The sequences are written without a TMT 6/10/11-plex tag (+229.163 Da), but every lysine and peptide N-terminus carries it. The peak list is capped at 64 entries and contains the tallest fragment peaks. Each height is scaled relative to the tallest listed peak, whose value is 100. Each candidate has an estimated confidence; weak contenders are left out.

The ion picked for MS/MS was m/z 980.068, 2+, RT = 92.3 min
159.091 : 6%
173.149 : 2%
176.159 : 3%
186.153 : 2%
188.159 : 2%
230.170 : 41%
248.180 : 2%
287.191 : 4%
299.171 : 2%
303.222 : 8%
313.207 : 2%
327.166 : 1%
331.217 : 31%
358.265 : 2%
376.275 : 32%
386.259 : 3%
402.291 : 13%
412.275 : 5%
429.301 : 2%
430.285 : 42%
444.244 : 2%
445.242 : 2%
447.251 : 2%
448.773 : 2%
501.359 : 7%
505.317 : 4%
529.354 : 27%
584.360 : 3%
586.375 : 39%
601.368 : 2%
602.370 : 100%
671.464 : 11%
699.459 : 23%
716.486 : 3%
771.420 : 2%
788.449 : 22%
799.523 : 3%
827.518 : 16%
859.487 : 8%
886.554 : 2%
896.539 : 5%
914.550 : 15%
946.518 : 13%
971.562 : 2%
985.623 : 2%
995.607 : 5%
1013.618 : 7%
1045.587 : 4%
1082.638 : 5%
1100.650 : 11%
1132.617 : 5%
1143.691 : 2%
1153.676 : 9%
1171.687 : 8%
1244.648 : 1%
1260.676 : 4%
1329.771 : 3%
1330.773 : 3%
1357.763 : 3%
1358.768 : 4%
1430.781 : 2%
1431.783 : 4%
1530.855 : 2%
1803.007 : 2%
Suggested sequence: TVVGIQSVSAWPEK
Conf.: 0.99
Alternative assignments: n/a
Modified residues: only the fixed ones
Molecular formula: C84[13C]8H149N19[15N]2O25
Backbone bonds with an ion: 13 of 13
Source protein: Carnosine dipeptidase 2, isoform A (Cndp2, Q8MT58)
Taxon: Drosophila melanogaster
Observed mass: 1958.121 Da
Peak annotations:
159.091 : 6% = W immonium
173.149 : 2% = none
176.159 : 3% = none
186.153 : 2% = none
188.159 : 2% = none
230.170 : 41% = intact tag
248.180 : 2% = none
287.191 : 4% = none
299.171 : 2% = internal GIQ
303.222 : 8% = a1
313.207 : 2% = none
327.166 : 1% = none
331.217 : 31% = b1
358.265 : 2% = y1-H2O
376.275 : 32% = y1
386.259 : 3% = none
402.291 : 13% = a2
412.275 : 5% = b2-H2O
429.301 : 2% = none
430.285 : 42% = b2
444.244 : 2% = none
445.242 : 2% = none
447.251 : 2% = none
448.773 : 2% = none
501.359 : 7% = a3
505.317 : 4% = y2
529.354 : 27% = b3
584.360 : 3% = y3-H2O
586.375 : 39% = b4
601.368 : 2% = none
602.370 : 100% = y3
671.464 : 11% = a5
699.459 : 23% = b5
716.486 : 3% = none
771.420 : 2% = y4-NH3
788.449 : 22% = y4
799.523 : 3% = a6
827.518 : 16% = b6
859.487 : 8% = y5
886.554 : 2% = a7
896.539 : 5% = b7-H2O
914.550 : 15% = b7
946.518 : 13% = y6
971.562 : 2% = parent-NH3++
985.623 : 2% = a8
995.607 : 5% = b8-H2O
1013.618 : 7% = b8
1045.587 : 4% = y7
1082.638 : 5% = b9-H2O
1100.650 : 11% = b9
1132.617 : 5% = y8
1143.691 : 2% = a10
1153.676 : 9% = b10-H2O
1171.687 : 8% = b10
1244.648 : 1% = none
1260.676 : 4% = y9
1329.771 : 3% = a11
1330.773 : 3% = a11 isotope
1357.763 : 3% = b11
1358.768 : 4% = b11 isotope
1430.781 : 2% = y11
1431.783 : 4% = y11 isotope
1530.855 : 2% = none
1803.007 : 2% = none

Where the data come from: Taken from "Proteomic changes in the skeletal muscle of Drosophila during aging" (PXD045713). Sample species: Drosophila melanogaster. Conditions of this sample: run type: fraction series; strain: w1118; material: thorax (skeletal muscle), male; mixed conditions: age 1 week and 8 weeks; fraction: 2. Protease: trypsin. Instrument: Orbitrap Fusion; fragmentation: HCD.